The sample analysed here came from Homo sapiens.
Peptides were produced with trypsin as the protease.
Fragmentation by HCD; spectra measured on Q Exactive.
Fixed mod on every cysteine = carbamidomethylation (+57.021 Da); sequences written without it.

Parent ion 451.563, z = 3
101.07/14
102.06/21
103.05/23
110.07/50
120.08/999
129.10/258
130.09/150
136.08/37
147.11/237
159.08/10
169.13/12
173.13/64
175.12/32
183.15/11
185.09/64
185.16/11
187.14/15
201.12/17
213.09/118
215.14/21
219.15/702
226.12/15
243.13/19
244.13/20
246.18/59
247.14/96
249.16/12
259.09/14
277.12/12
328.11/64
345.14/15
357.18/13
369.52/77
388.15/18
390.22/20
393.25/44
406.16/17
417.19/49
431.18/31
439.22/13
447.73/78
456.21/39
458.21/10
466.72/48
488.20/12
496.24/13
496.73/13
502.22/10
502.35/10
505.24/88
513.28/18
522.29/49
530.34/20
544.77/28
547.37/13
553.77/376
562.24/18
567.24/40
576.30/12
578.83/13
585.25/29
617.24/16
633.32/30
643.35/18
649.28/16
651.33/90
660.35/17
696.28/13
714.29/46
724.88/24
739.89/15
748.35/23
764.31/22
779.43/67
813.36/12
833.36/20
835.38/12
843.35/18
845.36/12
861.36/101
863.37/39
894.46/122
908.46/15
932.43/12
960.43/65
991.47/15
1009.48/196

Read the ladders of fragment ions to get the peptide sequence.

With a charge of 3+, the precursor at m/z 451.563 amounts to 1351.667 Da as a neutral molecule.

Series: y; read from: C-terminus; start: water plus a proton (19.018):
y1 147.11: +128.09 = K
y2 246.18: +99.07 = V
y3 393.25: +147.07 = F
y4 522.29: +129.04 = E
y5 651.33: +129.04 = E
y6 779.43: +128.10 = K
y7 894.46: +115.03 = D
y8 1009.48: +115.02 = D
From the last y ion up to MH+: 343.19 = a gap, left open

Reading the b ions from the N-terminus, with a proton (1.007) as the start:
b2 247.14: +246.13 = maybe F + V; order not shown
b 960.43: +713.29 = a gap, left open
(MH+ - H2O) less the final b ion: 374.23 = a gap, left open

Joining the ladders at b 247.14 and y 1009.48: 97.06 = P

From these steps alone: [246.13 Da]PDDKEEFVK.

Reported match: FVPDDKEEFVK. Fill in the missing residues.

FV accounts for the 246.13 gap (calc. 246.137).
Whole peptide: calculated 1351.666 Da, measured 1351.667.

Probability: 99%
Peaks accounted for: Imm-E 102.06, Imm-F 120.08, y1-H2O 129.10, y1-NH3 130.09, y1 147.11, PD-CO internal 185.09, PD internal 213.09, a2 219.15, DK internal 244.13, y2 246.18, b2 247.14, EE internal 259.09, EF internal 277.12, PDD internal 328.11, y9³⁺ 369.52, EEF-H2O internal 388.15, y6²⁺ 390.22, y3 393.25, EEF internal 406.16, y7-NH3²⁺ 439.22, y7²⁺ 447.73, PDDK internal 456.21, DDKE internal 488.20, y8-H2O²⁺ 496.24, y8-NH3²⁺ 496.73, DKEE internal 502.22, y8²⁺ 505.24, y4 522.29, y9-H2O²⁺ 544.77, y9²⁺ 553.77, PDDKE internal 585.25, y5-H2O 633.32, y5 651.33, PDDKEE internal 714.29, y6 779.43, y7 894.46, a8 932.43, b8 960.43, y8-H2O 991.47, y8 1009.48